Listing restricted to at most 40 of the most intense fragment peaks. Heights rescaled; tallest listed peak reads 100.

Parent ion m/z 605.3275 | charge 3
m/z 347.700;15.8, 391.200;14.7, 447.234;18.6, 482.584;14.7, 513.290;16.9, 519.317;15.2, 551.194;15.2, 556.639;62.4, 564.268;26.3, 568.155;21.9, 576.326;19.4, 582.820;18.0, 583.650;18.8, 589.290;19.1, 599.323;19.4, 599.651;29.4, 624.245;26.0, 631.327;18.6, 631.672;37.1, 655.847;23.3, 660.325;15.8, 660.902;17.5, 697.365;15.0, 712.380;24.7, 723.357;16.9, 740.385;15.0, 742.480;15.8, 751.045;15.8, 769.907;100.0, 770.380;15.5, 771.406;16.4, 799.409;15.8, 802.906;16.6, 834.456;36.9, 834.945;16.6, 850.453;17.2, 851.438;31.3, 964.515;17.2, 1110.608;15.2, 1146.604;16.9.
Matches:
* FKDIFQAIFEKHYK, probability 99%
Mods: none
Elemental formula: C89H128N20O21
Theoretical neutral mass: 1812.9563 Da
Share of listed intensity explained: 36%
Bond coverage: 7 of 13
Organism: Bos taurus
Observed mass: 1812.961 Da
Fragment assignments:
b3+ 391.200
y3+ 447.234
precursor-H2O+++ 599.323
precursor-NH3+++ 599.651
y10++ 655.847
y11++ 712.380
y12++ 769.907
b7+ 850.453
y6+ 851.438
y7+ 964.515
b9+ 1110.608
y9-NH3+ 1146.604

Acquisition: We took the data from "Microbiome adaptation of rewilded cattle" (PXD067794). Organism(s): Bos taurus. The study examines the gut microbiome of a herd of rewilded cattle foraging on forest plants, grasses and seaweeds, using metagenomics, metaproteomics and plant DNA sequencing. Faecal samples from one collection period were analysed by metaproteomics to see which forages are digested and how microbial functions look. Conditions of this sample: material: feces; setting: rewilded free-ranging herd, forest and coastal foraging; extract: microbial cell protein, in-gel tryptic digest. Cleavage enzyme: trypsin. Instrument for these spectra: timsTOF Pro.